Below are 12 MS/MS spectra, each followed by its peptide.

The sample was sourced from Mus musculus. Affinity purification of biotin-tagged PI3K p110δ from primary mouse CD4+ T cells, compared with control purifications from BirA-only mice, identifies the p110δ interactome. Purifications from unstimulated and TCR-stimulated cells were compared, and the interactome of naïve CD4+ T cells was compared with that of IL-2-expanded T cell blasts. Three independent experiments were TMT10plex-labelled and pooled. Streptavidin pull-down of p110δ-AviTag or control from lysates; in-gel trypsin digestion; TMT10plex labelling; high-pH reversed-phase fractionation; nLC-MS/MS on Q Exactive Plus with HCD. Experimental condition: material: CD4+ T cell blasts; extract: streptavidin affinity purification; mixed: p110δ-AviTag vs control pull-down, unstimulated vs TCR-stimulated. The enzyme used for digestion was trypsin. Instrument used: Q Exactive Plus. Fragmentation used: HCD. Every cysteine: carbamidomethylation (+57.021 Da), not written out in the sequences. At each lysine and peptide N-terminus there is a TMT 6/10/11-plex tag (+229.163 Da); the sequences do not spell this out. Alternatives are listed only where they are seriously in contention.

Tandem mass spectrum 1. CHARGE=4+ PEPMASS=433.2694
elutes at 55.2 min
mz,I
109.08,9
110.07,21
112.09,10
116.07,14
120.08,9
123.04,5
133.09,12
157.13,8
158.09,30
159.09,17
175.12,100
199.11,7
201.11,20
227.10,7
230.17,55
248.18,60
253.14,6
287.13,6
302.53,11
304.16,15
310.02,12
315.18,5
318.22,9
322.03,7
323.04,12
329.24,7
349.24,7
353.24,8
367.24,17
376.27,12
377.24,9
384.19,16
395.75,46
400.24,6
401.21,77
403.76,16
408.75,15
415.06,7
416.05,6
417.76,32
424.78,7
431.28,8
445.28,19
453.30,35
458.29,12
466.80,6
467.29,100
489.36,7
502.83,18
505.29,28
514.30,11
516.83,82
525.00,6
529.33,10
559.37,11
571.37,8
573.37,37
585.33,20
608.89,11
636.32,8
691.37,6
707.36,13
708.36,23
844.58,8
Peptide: RPLHTVVLALPER
Confidence: 99%
Assigned peaks: 110.07 -> immonium H | 112.09 -> immonium R-17 | 158.09 -> y1-17 | 175.12 -> y1 | 199.11 -> int. PE-28 | 201.11 -> y3^2 | 227.10 -> int. PE | 230.17 -> cleaved tag | 287.13 -> y2-17 | 304.16 -> y2 | 367.24 -> b4^2 | 384.19 -> y3-17 | 401.21 -> y3 | 408.75 -> b5-18^2 | 417.76 -> b5^2 | 458.29 -> b6-18^2 | 467.29 -> b6^2 | 514.30 -> y4 | 516.83 -> b7^2 | 573.37 -> b8^2 | 585.33 -> y5 | 608.89 -> b9^2

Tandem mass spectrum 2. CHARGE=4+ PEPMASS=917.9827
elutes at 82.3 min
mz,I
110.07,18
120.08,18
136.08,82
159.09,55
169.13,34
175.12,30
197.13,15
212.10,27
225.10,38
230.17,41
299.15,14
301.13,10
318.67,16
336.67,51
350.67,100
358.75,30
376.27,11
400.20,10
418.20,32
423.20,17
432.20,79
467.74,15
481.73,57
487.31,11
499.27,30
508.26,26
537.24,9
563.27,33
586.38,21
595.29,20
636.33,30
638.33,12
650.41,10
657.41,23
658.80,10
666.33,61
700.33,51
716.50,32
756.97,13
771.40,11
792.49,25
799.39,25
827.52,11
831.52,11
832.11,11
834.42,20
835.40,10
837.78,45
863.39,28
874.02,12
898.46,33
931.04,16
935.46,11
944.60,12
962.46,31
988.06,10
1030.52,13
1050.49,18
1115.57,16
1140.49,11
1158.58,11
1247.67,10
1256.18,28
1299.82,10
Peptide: M[Oxidation]ADHYVPVPGGPNNNNYANVELILDIAKR
Confidence: 99%
Assigned peaks: 110.07 -> immonium H | 136.08 -> immonium Y | 169.13 -> int. VP-28 | 175.12 -> y1 | 197.13 -> int. VP | 212.10 -> int. PN | 230.17 -> cleaved tag | 301.13 -> int. HY | 350.67 -> b4^2 | 358.75 -> y4^2 | 400.20 -> int. HYV | 423.20 -> b5-18^2 | 432.20 -> b5^2 | 481.73 -> b6^2 | 499.27 -> b3-64 | 537.24 -> int. PGGPNN | 563.27 -> b3 | 636.33 -> b4-64 | 650.41 -> y9^2 | 657.41 -> int. DIAK | 700.33 -> b4 | 716.50 -> y4 | 756.97 -> y11^2 | 792.49 -> y12^2 | 799.39 -> b5-64 | 831.52 -> y5 | 835.40 -> a5 | 837.78 -> y21^3 | 863.39 -> b5 | 874.02 -> y13^2 | 898.46 -> b6-64 | 931.04 -> y14^2 | 944.60 -> y6 | 962.46 -> b6 | 988.06 -> y15^2 | 1158.58 -> b8 | 1247.67 -> y21-17^2 | 1256.18 -> y21^2 | 1299.82 -> y9

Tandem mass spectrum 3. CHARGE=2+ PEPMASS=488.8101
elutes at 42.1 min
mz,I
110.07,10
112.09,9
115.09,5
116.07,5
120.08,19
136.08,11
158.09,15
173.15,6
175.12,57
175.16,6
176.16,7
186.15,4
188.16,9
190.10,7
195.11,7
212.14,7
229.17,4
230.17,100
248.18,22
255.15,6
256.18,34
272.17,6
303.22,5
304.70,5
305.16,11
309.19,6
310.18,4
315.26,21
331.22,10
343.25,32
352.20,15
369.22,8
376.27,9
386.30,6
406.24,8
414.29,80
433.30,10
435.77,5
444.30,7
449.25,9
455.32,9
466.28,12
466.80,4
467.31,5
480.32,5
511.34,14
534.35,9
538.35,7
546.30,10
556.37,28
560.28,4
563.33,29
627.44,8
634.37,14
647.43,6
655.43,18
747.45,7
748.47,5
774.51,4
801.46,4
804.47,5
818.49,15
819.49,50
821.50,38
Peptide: LAPPPPR
Confidence: 99%
Assigned peaks: 112.09 -> immonium R-17 | 158.09 -> y1-17 | 175.12 -> y1 | 230.17 -> cleaved tag | 255.15 -> y2-17 | 272.17 -> y2 | 315.26 -> a1 | 343.25 -> b1 | 352.20 -> y3-17 | 369.22 -> y3 | 386.30 -> a2 | 414.29 -> b2 | 449.25 -> y4-17 | 466.28 -> y4 | 511.34 -> b3 | 546.30 -> y5-17 | 563.33 -> y5 | 634.37 -> y6

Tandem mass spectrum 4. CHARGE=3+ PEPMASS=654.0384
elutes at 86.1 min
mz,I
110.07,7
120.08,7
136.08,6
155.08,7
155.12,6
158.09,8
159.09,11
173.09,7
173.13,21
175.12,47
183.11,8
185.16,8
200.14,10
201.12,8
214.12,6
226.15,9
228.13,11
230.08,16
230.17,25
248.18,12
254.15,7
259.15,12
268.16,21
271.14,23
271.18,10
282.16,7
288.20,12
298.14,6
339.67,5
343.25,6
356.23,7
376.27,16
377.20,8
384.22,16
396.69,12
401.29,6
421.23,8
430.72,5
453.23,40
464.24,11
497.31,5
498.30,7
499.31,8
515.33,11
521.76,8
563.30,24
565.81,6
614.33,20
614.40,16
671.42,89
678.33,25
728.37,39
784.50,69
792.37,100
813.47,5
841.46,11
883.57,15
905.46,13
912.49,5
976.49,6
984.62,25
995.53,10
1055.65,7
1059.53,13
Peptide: M[Oxidation]SVDNLATVIGVNLIR
Confidence: 99%
Assigned peaks: 155.08 -> int. AT-18 | 158.09 -> y1-17 | 173.09 -> int. AT | 173.13 -> int. TV-28 | 175.12 -> y1 | 183.11 -> int. TV-18 | 200.14 -> int. NL-28 | 201.12 -> int. TV | 214.12 -> int. VN | 228.13 -> int. NL | 230.08 -> int. DN | 230.17 -> cleaved tag | 271.14 -> int. GVN | 271.18 -> y2-17 | 288.20 -> y2 | 377.20 -> b1 | 384.22 -> int. IGVN | 401.29 -> y3 | 464.24 -> b2 | 498.30 -> y4-17 | 499.31 -> b3-64 | 515.33 -> y4 | 563.30 -> b3 | 614.33 -> b4-64 | 614.40 -> y5 | 671.42 -> y6 | 678.33 -> b4 | 728.37 -> b5-64 | 784.50 -> y7 | 792.37 -> b5 | 841.46 -> b6-64 | 883.57 -> y8 | 905.46 -> b6 | 912.49 -> b7-64 | 976.49 -> b7 | 984.62 -> y9 | 1055.65 -> y10 | 1059.53 -> b8-18

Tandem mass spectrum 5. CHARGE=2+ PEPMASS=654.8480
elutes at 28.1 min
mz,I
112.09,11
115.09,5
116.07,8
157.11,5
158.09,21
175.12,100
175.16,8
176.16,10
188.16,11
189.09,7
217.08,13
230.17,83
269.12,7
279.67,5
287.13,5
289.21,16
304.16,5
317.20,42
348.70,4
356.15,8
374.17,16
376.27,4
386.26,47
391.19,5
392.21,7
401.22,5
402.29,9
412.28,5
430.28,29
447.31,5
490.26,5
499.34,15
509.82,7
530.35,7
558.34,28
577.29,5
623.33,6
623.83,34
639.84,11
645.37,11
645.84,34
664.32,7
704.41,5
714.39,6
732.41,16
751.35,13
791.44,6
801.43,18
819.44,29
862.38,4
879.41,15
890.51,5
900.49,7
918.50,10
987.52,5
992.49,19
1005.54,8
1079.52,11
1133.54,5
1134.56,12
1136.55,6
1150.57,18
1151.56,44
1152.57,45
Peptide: SLQSSSVSER
Confidence: 99%
Assigned peaks: 112.09 -> immonium R-17 | 157.11 -> y1-18 | 158.09 -> y1-17 | 175.12 -> y1 | 189.09 -> int. SE-28 | 217.08 -> int. SE | 230.17 -> cleaved tag | 287.13 -> y2-17 | 289.21 -> a1 | 304.16 -> y2 | 317.20 -> b1 | 374.17 -> y3-17 | 391.19 -> y3 | 402.29 -> a2 | 412.28 -> b2-18 | 430.28 -> b2 | 490.26 -> y4 | 530.35 -> a3 | 558.34 -> b3 | 577.29 -> y5 | 645.37 -> b4 | 645.84 -> p-18^2 | 664.32 -> y6 | 704.41 -> a5 | 714.39 -> b5-18 | 732.41 -> b5 | 751.35 -> y7 | 791.44 -> a6 | 801.43 -> b6-18 | 819.44 -> b6 | 862.38 -> y8-17 | 879.41 -> y8 | 890.51 -> a7 | 900.49 -> b7-18 | 918.50 -> b7 | 987.52 -> b8-18 | 992.49 -> y9 | 1005.54 -> b8

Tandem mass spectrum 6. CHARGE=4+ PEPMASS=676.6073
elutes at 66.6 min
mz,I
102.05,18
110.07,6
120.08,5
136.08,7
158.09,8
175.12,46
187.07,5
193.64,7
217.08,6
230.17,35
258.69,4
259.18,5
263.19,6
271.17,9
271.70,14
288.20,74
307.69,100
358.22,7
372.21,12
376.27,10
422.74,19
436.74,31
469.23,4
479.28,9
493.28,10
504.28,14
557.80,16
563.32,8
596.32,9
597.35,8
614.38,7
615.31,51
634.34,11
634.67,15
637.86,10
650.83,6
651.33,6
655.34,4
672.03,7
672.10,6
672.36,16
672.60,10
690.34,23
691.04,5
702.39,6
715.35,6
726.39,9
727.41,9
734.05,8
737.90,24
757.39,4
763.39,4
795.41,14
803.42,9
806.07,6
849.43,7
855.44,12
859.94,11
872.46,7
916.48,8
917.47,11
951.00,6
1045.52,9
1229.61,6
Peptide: RLDEELEDAEKNLGESEIR
Confidence: 99%
Assigned peaks: 102.05 -> immonium E | 158.09 -> y1-17 | 175.12 -> y1 | 187.07 -> int. DA | 193.64 -> b1^2 | 217.08 -> int. ES | 230.17 -> cleaved tag | 271.17 -> y2-17 | 288.20 -> y2 | 307.69 -> b3^2 | 372.21 -> b4^2 | 436.74 -> b5^2 | 493.28 -> b6^2 | 504.28 -> y4 | 557.80 -> b7^2 | 596.32 -> b11^3 | 597.35 -> b3-17 | 614.38 -> b3 | 615.31 -> b8^2 | 634.34 -> b12^3 | 634.67 -> b12^3 iso1 | 637.86 -> y9^2 | 650.83 -> b9^2 | 651.33 -> b9^2 iso1 | 672.03 -> b13^3 | 672.10 -> p-18^4 | 672.36 -> p-18^4 iso1 | 690.34 -> y6 | 691.04 -> b14^3 | 702.39 -> y10^2 | 715.35 -> b10^2 | 726.39 -> b4-17 | 734.05 -> b15^3 | 737.90 -> y11^2 | 795.41 -> y12^2 | 803.42 -> y7 | 806.07 -> b17^3 | 855.44 -> b5-17 | 859.94 -> y13^2 | 872.46 -> b5 | 916.48 -> y14^2 | 917.47 -> y8 | 951.00 -> b12^2 | 1045.52 -> y16^2 | 1229.61 -> b8

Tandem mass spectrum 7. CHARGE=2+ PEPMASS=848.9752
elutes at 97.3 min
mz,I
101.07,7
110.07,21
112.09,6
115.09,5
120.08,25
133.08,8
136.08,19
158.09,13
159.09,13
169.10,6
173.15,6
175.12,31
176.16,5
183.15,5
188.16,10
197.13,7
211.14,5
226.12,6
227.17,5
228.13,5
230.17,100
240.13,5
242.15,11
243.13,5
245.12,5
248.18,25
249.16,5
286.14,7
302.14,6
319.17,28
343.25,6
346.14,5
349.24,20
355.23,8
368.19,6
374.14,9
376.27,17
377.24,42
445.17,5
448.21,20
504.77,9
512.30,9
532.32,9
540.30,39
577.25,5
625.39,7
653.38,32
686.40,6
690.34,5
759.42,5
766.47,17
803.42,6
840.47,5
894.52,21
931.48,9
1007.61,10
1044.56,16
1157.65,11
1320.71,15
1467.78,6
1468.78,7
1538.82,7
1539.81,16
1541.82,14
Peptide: FYIIQLLEEGSR
Confidence: 99%
Assigned peaks: 101.07 -> immonium Q | 112.09 -> immonium R-17 | 120.08 -> immonium F | 136.08 -> immonium Y | 158.09 -> y1-17 | 175.12 -> y1 | 227.17 -> int. II | 230.17 -> cleaved tag | 242.15 -> int. IQ | 243.13 -> int. LE | 245.12 -> y2-17 | 302.14 -> y3-17 | 319.17 -> y3 | 349.24 -> a1 | 355.23 -> int. IIQ | 377.24 -> b1 | 448.21 -> y4 | 512.30 -> a2 | 540.30 -> b2 | 577.25 -> y5 | 625.39 -> a3 | 653.38 -> b3 | 690.34 -> y6 | 766.47 -> b4 | 803.42 -> y7 | 840.47 -> p-17^2 | 894.52 -> b5 | 931.48 -> y8 | 1007.61 -> b6 | 1044.56 -> y9 | 1157.65 -> y10 | 1320.71 -> y11

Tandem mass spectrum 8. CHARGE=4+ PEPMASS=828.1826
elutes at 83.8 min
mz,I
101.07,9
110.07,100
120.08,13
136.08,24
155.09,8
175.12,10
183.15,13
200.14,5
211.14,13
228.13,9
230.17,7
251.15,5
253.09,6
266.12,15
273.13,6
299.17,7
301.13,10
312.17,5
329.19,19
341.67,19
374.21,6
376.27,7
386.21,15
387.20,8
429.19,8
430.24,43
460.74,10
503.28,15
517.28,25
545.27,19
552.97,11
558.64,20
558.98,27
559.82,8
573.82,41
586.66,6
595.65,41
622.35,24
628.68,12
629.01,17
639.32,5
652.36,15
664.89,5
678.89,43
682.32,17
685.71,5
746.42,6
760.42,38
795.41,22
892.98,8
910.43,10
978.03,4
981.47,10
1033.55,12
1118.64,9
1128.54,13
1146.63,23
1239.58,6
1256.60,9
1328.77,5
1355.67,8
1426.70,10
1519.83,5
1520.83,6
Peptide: EREEFLIPIYHQVAVQFADLHDTPGR
Confidence: 99%
Assigned peaks: 101.07 -> immonium Q | 110.07 -> immonium H | 120.08 -> immonium F | 136.08 -> immonium Y | 175.12 -> y1 | 183.15 -> int. IP-28 | 200.14 -> int. QV-28 | 211.14 -> int. IP | 228.13 -> int. QV | 230.17 -> cleaved tag | 251.15 -> int. LH | 253.09 -> int. HD | 266.12 -> int. HQ | 273.13 -> y5^2 | 299.17 -> int. QVA | 301.13 -> int. YH | 312.17 -> y3-17 | 329.19 -> y3 | 341.67 -> y6^2 | 374.21 -> int. PIY | 387.20 -> b4^2 | 429.19 -> int. YHQ | 430.24 -> y4 | 460.74 -> b5^2 | 517.28 -> b6^2 | 545.27 -> y5 | 552.97 -> b11^3 | 573.82 -> b7^2 | 595.65 -> b12^3 | 622.35 -> b8^2 | 628.68 -> b13^3 | 629.01 -> b13^3 iso1 | 639.32 -> int. PIYHQ | 652.36 -> b14^3 | 678.89 -> b9^2 | 682.32 -> y6 | 760.42 -> b10^2 | 795.41 -> y7 | 892.98 -> b12^2 | 910.43 -> y8 | 978.03 -> b14^2 | 981.47 -> y9 | 1033.55 -> b6 | 1118.64 -> a7 | 1128.54 -> y10 | 1146.63 -> b7 | 1239.58 -> y11-17 | 1256.60 -> y11 | 1355.67 -> y12 | 1426.70 -> y13 | 1519.83 -> b10 | 1520.83 -> b10 iso1

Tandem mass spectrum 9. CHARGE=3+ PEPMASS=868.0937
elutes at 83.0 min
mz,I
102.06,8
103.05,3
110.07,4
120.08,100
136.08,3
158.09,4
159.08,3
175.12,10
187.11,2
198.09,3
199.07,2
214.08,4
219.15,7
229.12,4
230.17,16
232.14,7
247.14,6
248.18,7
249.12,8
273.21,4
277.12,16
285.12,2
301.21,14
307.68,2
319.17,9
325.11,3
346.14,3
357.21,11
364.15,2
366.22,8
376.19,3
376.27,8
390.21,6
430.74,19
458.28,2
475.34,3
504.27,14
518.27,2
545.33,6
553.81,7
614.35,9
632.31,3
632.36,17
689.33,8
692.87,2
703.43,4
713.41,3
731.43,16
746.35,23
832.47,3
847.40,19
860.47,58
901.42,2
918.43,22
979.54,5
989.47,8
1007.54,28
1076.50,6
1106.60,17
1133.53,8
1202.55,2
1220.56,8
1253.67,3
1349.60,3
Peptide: APFSVEFVFESGSAATGGNQASGR
Confidence: 99%
Assigned peaks: 102.06 -> immonium E | 120.08 -> immonium F | 158.09 -> y1-17 | 159.08 -> int. SA | 175.12 -> y1 | 187.11 -> int. SV | 219.15 -> int. FV-28 | 229.12 -> int. VE | 230.17 -> cleaved tag | 232.14 -> y2 | 247.14 -> int. FV | 249.12 -> int. EF-28 | 273.21 -> a1 | 277.12 -> int. EF | 301.21 -> b1 | 319.17 -> y3 | 346.14 -> int. FES-18 | 364.15 -> int. FES | 376.19 -> int. VEF | 390.21 -> y4 | 518.27 -> y5 | 545.33 -> b3 | 614.35 -> b4-18 | 632.31 -> y6 | 632.36 -> b4 | 689.33 -> y7 | 703.43 -> a5 | 713.41 -> b5-18 | 731.43 -> b5 | 746.35 -> y8 | 832.47 -> a6 | 847.40 -> y9 | 860.47 -> b6 | 901.42 -> y10-17 | 918.43 -> y10 | 979.54 -> a7 | 989.47 -> y11 | 1007.54 -> b7 | 1076.50 -> y12 | 1106.60 -> b8 | 1133.53 -> y13 | 1202.55 -> y14-18 | 1220.56 -> y14 | 1253.67 -> b9 | 1349.60 -> y15

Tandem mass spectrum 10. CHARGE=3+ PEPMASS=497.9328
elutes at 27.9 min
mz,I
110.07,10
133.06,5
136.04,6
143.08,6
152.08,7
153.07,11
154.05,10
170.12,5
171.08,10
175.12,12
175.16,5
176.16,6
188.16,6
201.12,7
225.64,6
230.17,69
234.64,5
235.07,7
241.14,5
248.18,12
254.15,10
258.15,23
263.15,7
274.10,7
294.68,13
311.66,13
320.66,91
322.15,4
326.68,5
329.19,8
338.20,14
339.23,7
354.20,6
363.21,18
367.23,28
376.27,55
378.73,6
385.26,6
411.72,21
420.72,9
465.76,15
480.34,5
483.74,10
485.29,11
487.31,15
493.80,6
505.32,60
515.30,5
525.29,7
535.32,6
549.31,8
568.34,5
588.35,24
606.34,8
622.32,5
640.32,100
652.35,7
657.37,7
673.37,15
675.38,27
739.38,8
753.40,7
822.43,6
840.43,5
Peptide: HTGDISM[Oxidation]EK
Confidence: 99%
Assigned peaks: 110.07 -> immonium H | 201.12 -> int. IS | 225.64 -> b2-18^2 | 230.17 -> cleaved tag | 234.64 -> b2^2 | 235.07 -> int. SM[Oxidation] | 254.15 -> b3-18^2 | 263.15 -> b3^2 | 274.10 -> int. TGD | 294.68 -> y3-64^2 | 311.66 -> b4-18^2 | 320.66 -> b4^2 | 326.68 -> y3^2 | 339.23 -> a1 | 367.23 -> b1 | 376.27 -> y1 | 411.72 -> b6-18^2 | 420.72 -> b6^2 | 487.31 -> y2-18 | 505.32 -> y2 | 525.29 -> b3 | 588.35 -> y3-64 | 622.32 -> b4-18 | 640.32 -> b4 | 652.35 -> y3 | 675.38 -> y4-64 | 739.38 -> y4 | 753.40 -> b5 | 822.43 -> b6-18 | 840.43 -> b6

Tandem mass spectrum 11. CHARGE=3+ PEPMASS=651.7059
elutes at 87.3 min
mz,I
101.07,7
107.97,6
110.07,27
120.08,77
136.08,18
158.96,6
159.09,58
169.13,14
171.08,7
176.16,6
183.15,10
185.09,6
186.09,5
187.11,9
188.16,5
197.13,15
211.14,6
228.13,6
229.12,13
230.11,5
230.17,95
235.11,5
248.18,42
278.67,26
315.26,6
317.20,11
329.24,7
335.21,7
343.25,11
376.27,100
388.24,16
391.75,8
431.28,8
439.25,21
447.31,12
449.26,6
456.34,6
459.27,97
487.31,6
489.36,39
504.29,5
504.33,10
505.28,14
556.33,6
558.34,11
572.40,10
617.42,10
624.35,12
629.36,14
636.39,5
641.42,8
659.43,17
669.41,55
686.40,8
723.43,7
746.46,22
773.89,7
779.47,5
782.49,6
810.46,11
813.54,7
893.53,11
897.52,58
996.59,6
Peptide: SAAPLLDVFSSM[Oxidation]LK
Confidence: 99%
Assigned peaks: 120.08 -> immonium F | 183.15 -> int. PL-28 | 211.14 -> int. PL | 229.12 -> int. LD | 230.17 -> cleaved tag | 235.11 -> int. FS | 317.20 -> b1 | 376.27 -> y1 | 388.24 -> b2 | 431.28 -> a3 | 439.25 -> int. PLLD | 459.27 -> b3 | 489.36 -> y2 | 556.33 -> b4 | 572.40 -> y3-64 | 636.39 -> y3 | 641.42 -> a5 | 659.43 -> y4-64 | 669.41 -> b5 | 723.43 -> y4 | 746.46 -> y5-64 | 782.49 -> b6 | 810.46 -> y5 | 893.53 -> y6-64 | 897.52 -> b7 | 996.59 -> b8

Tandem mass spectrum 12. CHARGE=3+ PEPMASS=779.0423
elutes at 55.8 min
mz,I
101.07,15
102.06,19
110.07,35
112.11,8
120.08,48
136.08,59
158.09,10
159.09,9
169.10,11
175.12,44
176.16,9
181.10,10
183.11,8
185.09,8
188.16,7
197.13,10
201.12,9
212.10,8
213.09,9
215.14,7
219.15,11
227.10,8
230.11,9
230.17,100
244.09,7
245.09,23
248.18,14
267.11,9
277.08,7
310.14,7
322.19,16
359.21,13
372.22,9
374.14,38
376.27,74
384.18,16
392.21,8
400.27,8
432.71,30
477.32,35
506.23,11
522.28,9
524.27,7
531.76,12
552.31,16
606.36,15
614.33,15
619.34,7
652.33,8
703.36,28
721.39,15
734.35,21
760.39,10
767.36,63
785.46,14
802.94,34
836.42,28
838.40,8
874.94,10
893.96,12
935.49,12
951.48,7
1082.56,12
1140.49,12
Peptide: FM[Oxidation]QDPM[Oxidation]EIFVDDETK
Confidence: 99%
Assigned peaks: 101.07 -> immonium Q | 102.06 -> immonium E | 120.08 -> immonium F | 230.17 -> cleaved tag | 374.14 -> int. PM[Oxidation]E | 376.27 -> y1 | 477.32 -> y2 | 524.27 -> b2 | 606.36 -> y3 | 652.33 -> b3 | 703.36 -> b4-64 | 721.39 -> y4 | 767.36 -> b4 | 836.42 -> y5 | 935.49 -> y6 | 1082.56 -> y7 | 1140.49 -> b7